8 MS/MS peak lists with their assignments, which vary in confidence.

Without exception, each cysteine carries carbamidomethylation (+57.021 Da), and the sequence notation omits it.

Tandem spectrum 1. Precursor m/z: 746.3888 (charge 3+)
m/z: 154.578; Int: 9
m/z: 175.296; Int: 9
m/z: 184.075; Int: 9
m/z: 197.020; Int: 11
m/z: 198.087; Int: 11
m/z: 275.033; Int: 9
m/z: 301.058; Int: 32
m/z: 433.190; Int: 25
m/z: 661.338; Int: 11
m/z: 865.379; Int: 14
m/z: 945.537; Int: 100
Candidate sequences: {"SPVVGDYM[Oxidation]LQSVPLNFLVDK": "60%", "something unlisted": "40%"}
What each peak is: 865.379 [b8] | 945.537 [y8]

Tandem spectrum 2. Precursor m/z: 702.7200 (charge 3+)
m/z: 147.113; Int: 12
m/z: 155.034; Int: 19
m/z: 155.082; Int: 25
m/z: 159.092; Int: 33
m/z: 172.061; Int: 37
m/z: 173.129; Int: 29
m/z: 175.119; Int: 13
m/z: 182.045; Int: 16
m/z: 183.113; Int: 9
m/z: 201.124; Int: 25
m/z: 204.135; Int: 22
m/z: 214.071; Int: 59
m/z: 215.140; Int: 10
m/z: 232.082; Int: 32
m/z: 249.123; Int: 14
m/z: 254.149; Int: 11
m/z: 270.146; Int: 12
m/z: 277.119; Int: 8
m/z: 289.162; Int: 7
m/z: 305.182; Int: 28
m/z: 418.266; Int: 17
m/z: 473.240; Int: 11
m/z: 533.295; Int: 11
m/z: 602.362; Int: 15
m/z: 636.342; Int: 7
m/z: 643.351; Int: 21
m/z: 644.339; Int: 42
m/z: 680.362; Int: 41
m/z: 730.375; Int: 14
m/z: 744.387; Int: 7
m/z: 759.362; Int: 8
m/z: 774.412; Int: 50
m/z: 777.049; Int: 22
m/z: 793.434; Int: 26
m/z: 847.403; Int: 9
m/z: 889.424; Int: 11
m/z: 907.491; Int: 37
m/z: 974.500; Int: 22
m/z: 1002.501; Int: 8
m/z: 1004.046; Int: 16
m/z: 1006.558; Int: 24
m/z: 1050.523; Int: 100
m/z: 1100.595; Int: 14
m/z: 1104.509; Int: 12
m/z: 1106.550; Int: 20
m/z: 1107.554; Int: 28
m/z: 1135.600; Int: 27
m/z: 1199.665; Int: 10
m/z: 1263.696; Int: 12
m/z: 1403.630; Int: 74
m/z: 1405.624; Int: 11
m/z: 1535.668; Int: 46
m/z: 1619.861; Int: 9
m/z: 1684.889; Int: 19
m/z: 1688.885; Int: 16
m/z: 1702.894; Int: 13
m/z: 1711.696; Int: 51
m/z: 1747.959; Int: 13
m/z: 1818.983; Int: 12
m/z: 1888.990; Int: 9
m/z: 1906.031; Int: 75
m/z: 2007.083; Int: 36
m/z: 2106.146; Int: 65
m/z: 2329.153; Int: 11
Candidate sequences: {"VTSAKENIKEVNIFDITGK": "99%"}
Calculated monoisotopic mass: 2105.1368 Da; Order taken from the database: E6-N7, N12-I13
What each peak is: 147.113 [y1] | 173.129 [a2] | 183.113 [b2-H2O] | 201.124 [b2] | 204.135 [y2] | 270.146 [b3-H2O] | 305.182 [y3] | 418.266 [y4] | 533.295 [y5] | 680.362 [y6] | 730.375 [b7] | 907.491 [y8] | 1004.046 [y18++] | 1006.558 [y9] | 1100.595 [b10] | 1135.600 [y10] | 1199.665 [b11] | 1263.696 [y11] | 1619.861 [y14] | 1688.885 [b15] | 1747.959 [y15] | 1818.983 [y16] | 1888.990 [y17-NH3] | 1906.031 [y17] | 2007.083 [y18] | 2106.146 [precursor]

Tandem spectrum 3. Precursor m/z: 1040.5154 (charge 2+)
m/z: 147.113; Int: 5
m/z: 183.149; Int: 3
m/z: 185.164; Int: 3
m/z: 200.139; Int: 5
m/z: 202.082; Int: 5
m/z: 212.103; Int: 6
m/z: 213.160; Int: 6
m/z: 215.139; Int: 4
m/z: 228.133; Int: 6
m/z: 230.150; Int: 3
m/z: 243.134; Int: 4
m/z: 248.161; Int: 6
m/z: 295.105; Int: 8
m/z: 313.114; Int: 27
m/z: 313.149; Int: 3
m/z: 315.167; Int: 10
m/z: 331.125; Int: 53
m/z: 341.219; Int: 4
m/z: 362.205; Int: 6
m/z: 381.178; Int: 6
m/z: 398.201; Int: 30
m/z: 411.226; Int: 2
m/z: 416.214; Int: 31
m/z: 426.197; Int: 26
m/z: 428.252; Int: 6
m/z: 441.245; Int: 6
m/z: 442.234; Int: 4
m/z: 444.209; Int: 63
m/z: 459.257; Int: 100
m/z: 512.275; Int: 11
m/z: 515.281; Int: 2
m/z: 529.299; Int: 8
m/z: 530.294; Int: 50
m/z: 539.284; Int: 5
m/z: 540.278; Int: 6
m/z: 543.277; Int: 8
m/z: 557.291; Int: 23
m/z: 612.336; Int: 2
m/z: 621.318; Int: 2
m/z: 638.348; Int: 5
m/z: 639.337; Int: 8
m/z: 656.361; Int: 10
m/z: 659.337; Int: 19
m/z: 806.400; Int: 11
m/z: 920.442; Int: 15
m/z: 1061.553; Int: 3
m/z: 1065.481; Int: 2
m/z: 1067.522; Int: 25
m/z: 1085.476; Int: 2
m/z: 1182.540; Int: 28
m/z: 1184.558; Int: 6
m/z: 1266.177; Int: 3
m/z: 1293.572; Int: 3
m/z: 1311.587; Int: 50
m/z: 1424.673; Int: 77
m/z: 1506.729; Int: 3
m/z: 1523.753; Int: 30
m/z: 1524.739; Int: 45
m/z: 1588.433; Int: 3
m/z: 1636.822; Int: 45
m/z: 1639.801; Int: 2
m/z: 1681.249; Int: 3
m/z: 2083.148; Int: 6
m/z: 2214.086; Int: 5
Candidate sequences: {"ESNIIVLEDFNFEAPNTK": "99%"}
Calculated monoisotopic mass: 2079.0161 Da; From protein: Large ribosomal subunit protein uL4 (rplD, A5FMY0); Order taken from the database: E1-N3
What each peak is: 147.113 [y1] | 185.164 [int(IV-CO)] | 200.139 [int(NI-CO)] | 202.082 [int(SN)] | 212.103 [int(PN)] | 213.160 [int(IV)] | 215.139 [int(LE-CO)] | 228.133 [int(NI)] | 230.150 [y2-H2O] | 243.134 [int(LE)] | 248.161 [y2] | 313.114 [b3-H2O] | 313.149 [int(PNT)] | 315.167 [int(SNI)] | 331.125 [b3] | 341.219 [int(NII)] | 362.205 [y3] | 416.214 [a4] | 426.197 [b4-H2O] | 428.252 [int(SNII)] | 441.245 [y4-H2O] | 442.234 [y4-NH3] | 444.209 [b4] | 459.257 [y4] | 529.299 [a5] | 530.294 [y5] | 539.284 [b5-H2O] | 557.291 [b5] | 638.348 [b6-H2O] | 639.337 [b6-NH3] | 656.361 [b6] | 659.337 [y6] | 806.400 [y7] | 920.442 [y8] | 1067.522 [y9] | 1182.540 [y10] | 1293.572 [y11-H2O] | 1311.587 [y11] | 1424.673 [y12] | 1506.729 [y13-NH3] | 1523.753 [y13] | 1636.822 [y14]

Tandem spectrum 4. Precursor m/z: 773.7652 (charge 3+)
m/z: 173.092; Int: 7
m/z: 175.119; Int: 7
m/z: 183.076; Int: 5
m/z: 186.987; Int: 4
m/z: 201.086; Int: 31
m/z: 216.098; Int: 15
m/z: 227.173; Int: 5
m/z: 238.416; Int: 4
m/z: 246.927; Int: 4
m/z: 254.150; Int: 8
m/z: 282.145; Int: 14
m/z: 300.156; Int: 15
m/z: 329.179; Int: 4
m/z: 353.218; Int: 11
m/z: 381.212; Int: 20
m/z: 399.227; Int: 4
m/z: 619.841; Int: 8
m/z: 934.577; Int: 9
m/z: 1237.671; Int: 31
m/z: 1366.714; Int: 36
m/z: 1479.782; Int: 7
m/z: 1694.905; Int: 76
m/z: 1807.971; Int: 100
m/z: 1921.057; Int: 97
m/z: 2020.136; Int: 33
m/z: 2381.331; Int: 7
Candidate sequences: {"EAVVLLSQIESTDKELYLLR": "99%"}
Calculated monoisotopic mass: 2318.2733 Da; From protein: Sensor of ECF-type sigma factor (SAMN05444388_102332, A0A1M5J104); Order taken from the database: E1-A2, S7-Q8, S11-D13, K14-L19
What each peak is: 173.092 [a2] | 175.119 [y1] | 183.076 [b2-H2O] | 201.086 [b2] | 216.098 [int(SQ)] | 227.173 [int(LL)] | 282.145 [b3-H2O] | 300.156 [b3] | 329.179 [int(LSQ)] | 381.212 [b4-H2O] | 399.227 [b4] | 934.577 [y7] | 1237.671 [y10] | 1366.714 [y11] | 1479.782 [y12] | 1694.905 [y14] | 1807.971 [y15] | 1921.057 [y16] | 2020.136 [y17]

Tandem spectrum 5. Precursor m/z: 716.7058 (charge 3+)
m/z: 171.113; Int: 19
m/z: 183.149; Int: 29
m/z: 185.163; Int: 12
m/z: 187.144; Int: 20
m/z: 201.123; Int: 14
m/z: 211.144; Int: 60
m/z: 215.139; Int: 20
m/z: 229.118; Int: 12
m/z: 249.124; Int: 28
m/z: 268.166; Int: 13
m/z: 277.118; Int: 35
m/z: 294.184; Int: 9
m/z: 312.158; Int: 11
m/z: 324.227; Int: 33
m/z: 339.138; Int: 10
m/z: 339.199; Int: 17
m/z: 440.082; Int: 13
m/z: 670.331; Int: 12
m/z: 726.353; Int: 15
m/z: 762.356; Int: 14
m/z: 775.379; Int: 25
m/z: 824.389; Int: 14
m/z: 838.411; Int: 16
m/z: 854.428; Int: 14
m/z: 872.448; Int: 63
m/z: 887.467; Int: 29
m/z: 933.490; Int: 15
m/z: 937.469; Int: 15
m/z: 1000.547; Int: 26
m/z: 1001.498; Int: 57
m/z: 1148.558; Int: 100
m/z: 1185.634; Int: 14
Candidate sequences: {"TPLNNYALIFEFTSDKFK": "90%"}
Calculated monoisotopic mass: 2147.0939 Da; From protein: Alpha-2-macroglobulin family protein (SAMN05444388_103406, A0A1M5LCA2); Order taken from the database: T1-L8, F12-K16, F17-K18
What each peak is: 171.113 [a2] | 183.149 [int(PL-CO)] | 211.144 [int(PL)] | 249.124 [int(FT)] | 277.118 [int(FE)] | 294.184 [y2] | 854.428 [y7-H2O] | 872.448 [y7] | 887.467 [b8] | 1000.547 [b9] | 1001.498 [y8] | 1148.558 [y9]

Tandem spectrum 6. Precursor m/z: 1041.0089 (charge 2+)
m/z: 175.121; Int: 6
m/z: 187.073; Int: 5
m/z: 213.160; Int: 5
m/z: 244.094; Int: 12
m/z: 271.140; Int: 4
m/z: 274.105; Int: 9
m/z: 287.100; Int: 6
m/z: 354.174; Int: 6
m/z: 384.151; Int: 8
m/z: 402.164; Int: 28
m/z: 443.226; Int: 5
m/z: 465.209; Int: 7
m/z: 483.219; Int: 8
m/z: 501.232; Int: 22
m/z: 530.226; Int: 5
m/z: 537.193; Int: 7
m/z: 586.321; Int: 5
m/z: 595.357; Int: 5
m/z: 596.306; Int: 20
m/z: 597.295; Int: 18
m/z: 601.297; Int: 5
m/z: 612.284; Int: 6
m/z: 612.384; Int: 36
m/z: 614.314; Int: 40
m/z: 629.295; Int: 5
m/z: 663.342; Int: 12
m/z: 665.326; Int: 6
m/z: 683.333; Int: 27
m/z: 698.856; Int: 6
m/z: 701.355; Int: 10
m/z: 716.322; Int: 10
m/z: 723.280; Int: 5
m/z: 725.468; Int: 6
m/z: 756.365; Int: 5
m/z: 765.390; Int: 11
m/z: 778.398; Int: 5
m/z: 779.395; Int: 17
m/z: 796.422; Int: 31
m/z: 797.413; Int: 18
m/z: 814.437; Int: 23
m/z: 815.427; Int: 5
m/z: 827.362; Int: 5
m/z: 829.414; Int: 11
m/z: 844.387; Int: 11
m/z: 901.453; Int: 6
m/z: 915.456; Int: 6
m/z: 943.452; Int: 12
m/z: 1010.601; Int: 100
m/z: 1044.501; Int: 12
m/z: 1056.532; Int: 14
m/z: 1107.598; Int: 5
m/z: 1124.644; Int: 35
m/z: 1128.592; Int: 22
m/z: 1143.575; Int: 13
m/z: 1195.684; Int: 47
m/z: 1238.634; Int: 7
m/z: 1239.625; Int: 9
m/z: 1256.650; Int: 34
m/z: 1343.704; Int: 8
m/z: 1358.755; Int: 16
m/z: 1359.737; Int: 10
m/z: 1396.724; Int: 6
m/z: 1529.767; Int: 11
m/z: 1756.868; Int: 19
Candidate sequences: {"YSGGGDWYANPTSLPNLIR": "90%"}
Calculated monoisotopic mass: 2080.0014 Da; Order taken from the database: Y1-D6, P11-S13, P15-I18
What each peak is: 175.121 [y1] | 287.100 [int(GGGD)] | 537.193 [b6] | 595.357 [y5-NH3] | 612.384 [y5] | 723.280 [b7] | 725.468 [y6] | 1010.601 [y9] | 1124.644 [y10] | 1195.684 [y11] | 1358.755 [y12] | 1756.868 [y16-NH3]

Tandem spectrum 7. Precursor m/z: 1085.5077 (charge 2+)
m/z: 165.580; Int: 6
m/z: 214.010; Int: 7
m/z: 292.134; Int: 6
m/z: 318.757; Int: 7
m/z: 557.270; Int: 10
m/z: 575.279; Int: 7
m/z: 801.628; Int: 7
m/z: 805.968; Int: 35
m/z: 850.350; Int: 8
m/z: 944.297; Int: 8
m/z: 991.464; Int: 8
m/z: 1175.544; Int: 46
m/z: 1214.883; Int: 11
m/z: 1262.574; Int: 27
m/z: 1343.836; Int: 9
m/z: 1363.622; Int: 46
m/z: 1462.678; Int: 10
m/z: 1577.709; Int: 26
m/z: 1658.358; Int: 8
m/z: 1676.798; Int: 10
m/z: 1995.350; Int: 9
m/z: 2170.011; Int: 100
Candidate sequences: {"AGTYTVDVTSPSPENCTSRK": "90%"}
Calculated monoisotopic mass: 2169.0008 Da; From protein: Gliding motility-associated C-terminal domain-containing protein (SAMN05444388_101192, A0A1M5G014); Order taken from the database: A1-T5, P11-S12, P13-K20
What each peak is: 575.279 [b6-H2O] | 991.464 [y8] | 1175.544 [y10] | 1262.574 [y11] | 1363.622 [y12] | 1462.678 [y13] | 1577.709 [y14] | 1676.798 [y15] | 2170.011 [precursor]

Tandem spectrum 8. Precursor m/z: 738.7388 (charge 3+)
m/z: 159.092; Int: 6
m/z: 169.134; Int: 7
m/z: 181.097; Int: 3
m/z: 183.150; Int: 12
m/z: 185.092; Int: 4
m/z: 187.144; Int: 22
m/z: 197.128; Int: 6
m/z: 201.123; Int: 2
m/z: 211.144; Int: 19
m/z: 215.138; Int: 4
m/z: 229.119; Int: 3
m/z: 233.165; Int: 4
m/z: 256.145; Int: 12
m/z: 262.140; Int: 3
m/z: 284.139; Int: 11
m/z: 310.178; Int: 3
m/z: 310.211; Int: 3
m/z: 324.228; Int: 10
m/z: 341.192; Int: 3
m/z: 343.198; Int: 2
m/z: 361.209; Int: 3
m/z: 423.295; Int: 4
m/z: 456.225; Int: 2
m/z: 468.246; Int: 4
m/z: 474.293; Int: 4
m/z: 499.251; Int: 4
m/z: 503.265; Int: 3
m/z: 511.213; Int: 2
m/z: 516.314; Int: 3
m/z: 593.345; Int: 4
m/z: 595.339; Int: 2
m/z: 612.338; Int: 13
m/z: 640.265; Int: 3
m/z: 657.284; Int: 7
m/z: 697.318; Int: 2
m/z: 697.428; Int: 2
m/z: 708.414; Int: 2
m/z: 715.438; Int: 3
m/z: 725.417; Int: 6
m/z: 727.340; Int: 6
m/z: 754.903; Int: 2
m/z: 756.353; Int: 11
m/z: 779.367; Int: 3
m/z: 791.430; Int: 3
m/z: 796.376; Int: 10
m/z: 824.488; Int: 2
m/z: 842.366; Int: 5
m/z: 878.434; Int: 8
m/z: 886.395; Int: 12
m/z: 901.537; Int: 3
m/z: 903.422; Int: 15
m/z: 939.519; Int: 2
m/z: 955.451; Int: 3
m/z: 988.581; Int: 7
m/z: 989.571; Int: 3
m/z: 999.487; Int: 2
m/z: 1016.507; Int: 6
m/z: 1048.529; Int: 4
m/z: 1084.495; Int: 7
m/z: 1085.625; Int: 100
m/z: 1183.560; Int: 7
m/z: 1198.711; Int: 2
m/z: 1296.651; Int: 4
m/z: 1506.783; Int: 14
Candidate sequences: {"VEQNEGVFIIPSSVQIIVDK": "99%"}
Calculated monoisotopic mass: 2213.1943 Da; From protein: beta-N-acetylhexosaminidase (Fjoh_4808, A5FAG5); Order taken from the database: V1-E2, Q3-G6, P11-S12, S13-V14, Q15-I16, D19-K20
What each peak is: 183.150 [int(IP-CO)] | 185.092 [int(PS)] | 201.123 [a2] | 211.144 [int(IP)] | 229.119 [b2] | 262.140 [y2] | 324.228 [int(IIP)] | 343.198 [y3-H2O] | 361.209 [y3] | 474.293 [y4] | 499.251 [int(PSSVQ)] | 612.338 [int(PSSVQI)] | 640.265 [b6-NH3] | 657.284 [b6] | 697.428 [y6-H2O] | 715.438 [y6] | 756.353 [b7] | 886.395 [b8-NH3] | 901.537 [y8] | 903.422 [b8] | 999.487 [b9-NH3] | 1016.507 [b9] | 1085.625 [y10] | 1198.711 [y11] | 1296.651 [b12-NH3]

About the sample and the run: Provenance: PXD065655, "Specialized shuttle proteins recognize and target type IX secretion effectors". Source organism: Flavobacterium johnsoniae. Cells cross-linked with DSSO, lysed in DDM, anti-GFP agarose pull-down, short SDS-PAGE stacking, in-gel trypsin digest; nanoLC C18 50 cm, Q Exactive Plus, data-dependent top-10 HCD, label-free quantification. The proteins were cleaved with trypsin. The mass spectrometer was Q Exactive Plus. Fragment peaks have been charge-reduced to 1+ wherever their charge could be determined.